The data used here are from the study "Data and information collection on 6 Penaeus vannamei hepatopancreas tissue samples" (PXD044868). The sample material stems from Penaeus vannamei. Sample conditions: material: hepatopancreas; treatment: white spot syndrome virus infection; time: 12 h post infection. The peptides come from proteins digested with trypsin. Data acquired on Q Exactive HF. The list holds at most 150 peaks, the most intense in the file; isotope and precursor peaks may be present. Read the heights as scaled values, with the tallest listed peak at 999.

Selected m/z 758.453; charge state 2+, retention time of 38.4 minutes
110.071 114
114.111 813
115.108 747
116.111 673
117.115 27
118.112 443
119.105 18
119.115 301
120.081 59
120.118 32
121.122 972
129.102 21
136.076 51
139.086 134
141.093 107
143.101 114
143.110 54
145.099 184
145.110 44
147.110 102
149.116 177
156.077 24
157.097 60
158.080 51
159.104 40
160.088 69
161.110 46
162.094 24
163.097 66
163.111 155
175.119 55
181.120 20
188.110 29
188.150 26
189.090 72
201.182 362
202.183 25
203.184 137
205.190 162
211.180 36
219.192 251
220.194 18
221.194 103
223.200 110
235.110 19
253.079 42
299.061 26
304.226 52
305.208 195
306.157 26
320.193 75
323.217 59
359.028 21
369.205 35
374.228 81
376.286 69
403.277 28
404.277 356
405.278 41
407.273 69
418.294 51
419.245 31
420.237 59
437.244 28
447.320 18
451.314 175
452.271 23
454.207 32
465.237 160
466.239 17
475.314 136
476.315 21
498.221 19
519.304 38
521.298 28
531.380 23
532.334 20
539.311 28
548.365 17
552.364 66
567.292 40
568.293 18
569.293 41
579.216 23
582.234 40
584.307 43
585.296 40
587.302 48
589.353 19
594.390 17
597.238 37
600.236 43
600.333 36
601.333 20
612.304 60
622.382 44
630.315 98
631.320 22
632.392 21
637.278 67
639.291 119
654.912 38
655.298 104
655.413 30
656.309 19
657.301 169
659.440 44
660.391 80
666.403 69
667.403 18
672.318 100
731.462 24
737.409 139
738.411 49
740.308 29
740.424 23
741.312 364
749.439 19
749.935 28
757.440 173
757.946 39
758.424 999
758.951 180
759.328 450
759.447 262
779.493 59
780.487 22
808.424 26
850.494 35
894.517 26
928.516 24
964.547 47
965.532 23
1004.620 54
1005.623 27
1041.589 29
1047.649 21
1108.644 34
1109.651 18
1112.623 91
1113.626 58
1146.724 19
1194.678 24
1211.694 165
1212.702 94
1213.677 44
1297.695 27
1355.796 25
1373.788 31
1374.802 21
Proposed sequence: [+304.2054]-VAFDLNTK[+304.2054]
Assignment confidence: firm, 99%
Other possibilities: nothing close
Molecular formula: C55[13C]14H114N16[15N]2O19
Explained intensity: 39%
Bonds covered: 7 of 7
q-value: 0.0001
Neutral mass: 1514.891 Da
Cleavage: one end was not made by the enzyme
Stretches of unproven order: none
Assignments: 114.11: tag reporter, 115.11: tag reporter, 116.11: tag reporter, 117.12: tag reporter, 118.11: tag reporter, 119.11: tag reporter, 119.12: tag reporter, 120.12: tag reporter, 121.12: tag reporter, 376.29: a(1), 404.28: b(1), 405.28: b(1) iso1, 447.32: a(2), 451.31: y(1), 475.31: b(2), 476.32: b(2) iso1, 521.30: y(6) 2+, 552.36: y(2), 594.39: a(3), 622.38: b(3), 666.40: y(3), 667.40: y(3) iso1, 737.41: b(4), 738.41: b(4) iso1, 749.44: prec-H2O 2+, 749.94: prec-NH3 2+, 779.49: y(4), 850.49: b(5), 894.52: y(5), 964.55: b(6), 1041.59: y(6), 1112.62: y(7), 1113.63: y(7) iso1